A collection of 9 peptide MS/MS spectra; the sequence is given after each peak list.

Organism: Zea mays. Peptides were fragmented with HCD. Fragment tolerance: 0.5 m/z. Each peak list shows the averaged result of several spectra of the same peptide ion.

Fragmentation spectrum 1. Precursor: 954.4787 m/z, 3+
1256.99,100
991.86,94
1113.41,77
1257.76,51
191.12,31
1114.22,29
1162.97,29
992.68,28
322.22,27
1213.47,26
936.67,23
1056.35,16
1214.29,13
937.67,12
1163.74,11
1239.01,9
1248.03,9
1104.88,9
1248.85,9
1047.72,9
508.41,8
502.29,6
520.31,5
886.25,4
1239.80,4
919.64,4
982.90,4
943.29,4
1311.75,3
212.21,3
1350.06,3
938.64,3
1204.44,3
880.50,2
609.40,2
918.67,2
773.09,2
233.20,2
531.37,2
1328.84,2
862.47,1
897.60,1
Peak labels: 936.67 y8, 1328.84 y12, 886.25 y16++, 943.29 y17++, 991.86 y18++, 1113.41 y20++, 1162.97 y21++, 1213.47 y22++, 1256.99 y23++, 1350.06 y24++, 880.50 b7, 508.41 y4-NH3, 919.64 y8-NH3, 1311.75 y12-NH3, 1104.88 y20-NH3++, 520.31 b4-H2O, 322.22 a2, 1056.35 y19++ or b19++, 1248.03 y23-H2O++ or y23-NH3++, 937.67 y8 M+1
Suggested sequence: YWSTVNEPNVETIGGYDQGILPPRR, confident
Molecular formula: C128H193N35O40

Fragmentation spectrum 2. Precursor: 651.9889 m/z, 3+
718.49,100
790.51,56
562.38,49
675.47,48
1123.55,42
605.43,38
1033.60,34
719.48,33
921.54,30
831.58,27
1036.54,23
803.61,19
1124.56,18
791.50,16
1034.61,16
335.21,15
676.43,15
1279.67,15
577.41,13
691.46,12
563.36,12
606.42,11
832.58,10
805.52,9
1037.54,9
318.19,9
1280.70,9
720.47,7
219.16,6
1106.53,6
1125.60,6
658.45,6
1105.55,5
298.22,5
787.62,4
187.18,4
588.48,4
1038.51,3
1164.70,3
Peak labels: 335.21 y2, 562.38 y4, 675.47 y5, 790.51 y6, 921.54 y7, 1036.54 y8, 1123.55 y9, 605.43 b5, 718.49 b6, 831.58 b7, 1033.60 b9, 1164.70 b10, 1279.67 b11, 318.19 y2-NH3, 658.45 y5-NH3, 1105.55 y9-H2O, 1106.53 y9-NH3, 588.48 b5-NH3, 577.41 a5, 803.61 a7, 563.36 y4 M+1, 606.42 b5 M+1, 676.43 y5 M+1, 719.48 b6 M+1, 791.50 y6 M+1, 832.58 b7 M+1, 1034.61 b9 M+1, 1037.54 y8 M+1, 1124.56 y9 M+1, 1280.70 b11 M+1
Suggested sequence: YRDGLIISDMDLNLC(+57.02)R, confident
Molecular formula: C82H136N24O27S2

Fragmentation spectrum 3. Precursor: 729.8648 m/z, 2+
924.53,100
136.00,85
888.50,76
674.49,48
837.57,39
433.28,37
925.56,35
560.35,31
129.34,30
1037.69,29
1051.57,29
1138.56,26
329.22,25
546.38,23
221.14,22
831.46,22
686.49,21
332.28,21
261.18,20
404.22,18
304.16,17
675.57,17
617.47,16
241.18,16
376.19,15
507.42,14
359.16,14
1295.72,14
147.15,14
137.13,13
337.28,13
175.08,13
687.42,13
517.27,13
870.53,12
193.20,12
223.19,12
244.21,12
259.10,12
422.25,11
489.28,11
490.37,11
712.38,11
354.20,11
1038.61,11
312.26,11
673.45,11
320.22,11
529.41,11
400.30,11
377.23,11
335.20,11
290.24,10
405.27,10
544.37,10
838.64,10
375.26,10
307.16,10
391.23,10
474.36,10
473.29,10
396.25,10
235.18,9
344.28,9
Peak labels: 147.15 y1, 261.18 y2, 332.28 y3, 433.28 y4, 546.38 y5, 617.47 y6, 674.49 y7, 837.57 y8, 924.53 y9, 1037.69 y10, 1295.72 y14, 221.14 b2, 335.20 b4, 422.25 b5, 244.21 y2-NH3, 529.41 y5-NH3, 404.22 b5-H2O, 517.27 b6-H2O, 193.20 a2, 307.16 a4, 507.42 a6, 675.57 y7 M+1, 838.64 y8 M+1, 925.56 y9 M+1, 1038.61 y10 M+1
Suggested sequence: YGGGSISYGALTANK, confident
Molecular formula: C64H99N17O22

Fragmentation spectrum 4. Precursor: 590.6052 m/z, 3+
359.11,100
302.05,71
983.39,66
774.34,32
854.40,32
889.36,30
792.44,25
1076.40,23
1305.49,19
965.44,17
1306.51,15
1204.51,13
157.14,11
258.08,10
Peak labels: 359.11 y3, 774.34 y7, 889.36 y8, 1204.51 y11, 1305.49 y12, 792.44 y14++, 157.14 y1-H2O, 1306.51 y12 M+1
Suggested sequence: VSFMTEDADDTAKPSR, fairly confident
Molecular formula: C73H116N20O29S

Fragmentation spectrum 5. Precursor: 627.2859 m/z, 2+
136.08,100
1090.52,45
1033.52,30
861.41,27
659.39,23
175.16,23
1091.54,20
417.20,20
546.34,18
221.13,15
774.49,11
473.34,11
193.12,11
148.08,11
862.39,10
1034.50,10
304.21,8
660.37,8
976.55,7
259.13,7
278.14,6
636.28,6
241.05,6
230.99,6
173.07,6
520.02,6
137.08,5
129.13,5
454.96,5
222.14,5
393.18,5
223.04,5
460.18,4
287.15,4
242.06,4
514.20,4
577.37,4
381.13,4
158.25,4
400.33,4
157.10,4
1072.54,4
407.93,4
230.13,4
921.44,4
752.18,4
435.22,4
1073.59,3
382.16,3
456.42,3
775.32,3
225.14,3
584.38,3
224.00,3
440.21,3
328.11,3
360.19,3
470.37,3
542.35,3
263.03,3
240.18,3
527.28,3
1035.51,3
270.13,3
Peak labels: 175.16 y1, 304.21 y2, 417.20 y3, 546.34 y4, 659.39 y5, 774.49 y6, 861.41 y7, 976.55 y8, 1033.52 y9, 1090.52 y10, 221.13 b2, 278.14 b3, 393.18 b4, 157.10 y1-H2O, 287.15 y2-NH3, 400.33 y3-NH3, 1072.54 y10-H2O, 193.12 a2, 660.37 y5 M+1, 775.32 y6 M+1, 862.39 y7 M+1, 1034.50 y9 M+1, 1091.54 y10 M+1
Suggested sequence: YGGDSDLQ(+0.98)LER, confident
Molecular formula: C52H80N14O22; Organism: Zea mays

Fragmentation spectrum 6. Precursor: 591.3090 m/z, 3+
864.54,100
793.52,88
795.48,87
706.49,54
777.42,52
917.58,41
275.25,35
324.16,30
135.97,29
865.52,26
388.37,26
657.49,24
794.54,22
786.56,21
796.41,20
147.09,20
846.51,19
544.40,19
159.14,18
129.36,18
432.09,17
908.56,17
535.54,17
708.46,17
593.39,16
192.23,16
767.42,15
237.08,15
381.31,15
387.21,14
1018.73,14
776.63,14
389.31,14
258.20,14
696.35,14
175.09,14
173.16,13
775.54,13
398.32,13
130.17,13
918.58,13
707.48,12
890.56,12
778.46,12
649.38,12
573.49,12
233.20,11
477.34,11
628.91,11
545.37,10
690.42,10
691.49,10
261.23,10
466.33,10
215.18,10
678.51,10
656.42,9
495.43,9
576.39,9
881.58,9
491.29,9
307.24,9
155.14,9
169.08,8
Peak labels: 147.09 y1, 275.25 y3, 388.37 y4, 535.54 y5, 649.38 y6, 706.49 y7, 864.54 y9, 324.16 b2, 381.31 b3, 593.39 b5, 708.46 b6, 795.48 b7, 398.32 b7++, 908.56 b8, 258.20 y3-NH3, 690.42 b6-H2O, 777.42 b7-H2O, 890.56 b8-H2O, 466.33 a4, 793.52 y8 or y16++, 159.14 W immonium, 707.48 y7 M+1, 778.46 b7-H2O M+1, 796.41 b7 M+1, 865.52 y9 M+1
Suggested sequence: WHGLVDSIASGNFLGAK, confident
Molecular formula: C81H122N22O23

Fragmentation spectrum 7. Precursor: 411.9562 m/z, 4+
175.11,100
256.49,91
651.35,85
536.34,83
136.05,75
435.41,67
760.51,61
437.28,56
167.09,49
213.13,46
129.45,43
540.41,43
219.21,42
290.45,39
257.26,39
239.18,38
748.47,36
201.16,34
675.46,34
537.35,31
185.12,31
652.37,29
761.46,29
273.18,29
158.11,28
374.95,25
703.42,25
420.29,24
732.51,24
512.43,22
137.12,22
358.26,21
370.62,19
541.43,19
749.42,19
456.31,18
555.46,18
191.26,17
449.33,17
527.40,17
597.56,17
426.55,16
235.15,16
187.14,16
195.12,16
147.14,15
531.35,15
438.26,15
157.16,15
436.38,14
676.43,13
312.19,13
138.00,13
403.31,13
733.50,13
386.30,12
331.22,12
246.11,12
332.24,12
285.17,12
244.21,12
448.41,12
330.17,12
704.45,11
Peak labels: 175.11 y1, 437.28 y3, 219.21 y3++, 536.34 y4, 651.35 y5, 748.47 y6, 374.95 y6++, 403.31 b3, 540.41 b4, 703.42 b5, 760.51 b6, 449.33 b7++, 555.46 b9++, 157.16 y1-H2O, 273.18 y2-NH3, 420.29 y3-NH3, 386.30 b3-NH3, 512.43 a4, 136.05 Y immonium, 438.26 y3 M+1, 537.35 y4 M+1, 541.43 b4 M+1, 652.37 y5 M+1, 704.45 b5 M+1, 749.42 y6 M+1, 761.46 b6 M+1
Suggested sequence: VRFHYGHPDVFDR, confident
Molecular formula: C76H105N23O19

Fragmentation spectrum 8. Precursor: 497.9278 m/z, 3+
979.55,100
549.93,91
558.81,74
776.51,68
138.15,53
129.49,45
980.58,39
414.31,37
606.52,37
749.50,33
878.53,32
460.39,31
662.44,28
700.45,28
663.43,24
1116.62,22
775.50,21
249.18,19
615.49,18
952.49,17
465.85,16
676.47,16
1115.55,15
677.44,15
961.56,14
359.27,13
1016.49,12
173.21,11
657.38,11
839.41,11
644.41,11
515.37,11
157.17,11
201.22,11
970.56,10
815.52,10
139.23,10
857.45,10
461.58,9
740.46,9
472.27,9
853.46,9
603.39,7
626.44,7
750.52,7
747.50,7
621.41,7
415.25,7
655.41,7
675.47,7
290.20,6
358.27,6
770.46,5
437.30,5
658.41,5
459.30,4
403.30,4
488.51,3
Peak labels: 359.27 y3, 460.39 y4, 662.44 y6, 749.50 y7, 878.53 y8, 979.55 y9, 1116.62 y10, 558.81 y10++, 615.49 y11++, 459.30 b8++, 644.41 y6-H2O, 961.56 y9-H2O, 549.93 y10-H2O++, 606.52 y11-H2O++, 358.27 b3-H2O, 1115.55 b10-H2O, 461.58 y4 M+1, 750.52 y7 M+1, 980.58 y9 M+1
Suggested sequence: VYLHTESSDTVLK, confident
Molecular formula: C66H106N16O23

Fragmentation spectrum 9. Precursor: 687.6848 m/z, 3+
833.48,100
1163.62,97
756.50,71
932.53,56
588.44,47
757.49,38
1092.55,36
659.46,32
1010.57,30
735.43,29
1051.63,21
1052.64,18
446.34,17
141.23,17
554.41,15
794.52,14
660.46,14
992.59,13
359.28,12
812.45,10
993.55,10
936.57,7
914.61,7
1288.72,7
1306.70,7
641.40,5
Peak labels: 359.28 y3, 446.34 y4, 588.44 y6, 659.46 y7, 756.50 y8, 1051.63 y11, 1010.57 b9, 641.40 y7-H2O, 936.57 y10-H2O, 992.59 b9-H2O, 1288.72 b12-NH3, 554.41 b5 or b10++, 660.46 y7 M+1, 757.49 y8 M+1, 993.55 b9-H2O M+1
Suggested sequence: VVEEPFHTAPPTPAAASPSR, fairly confident
Molecular formula: C92H141N25O29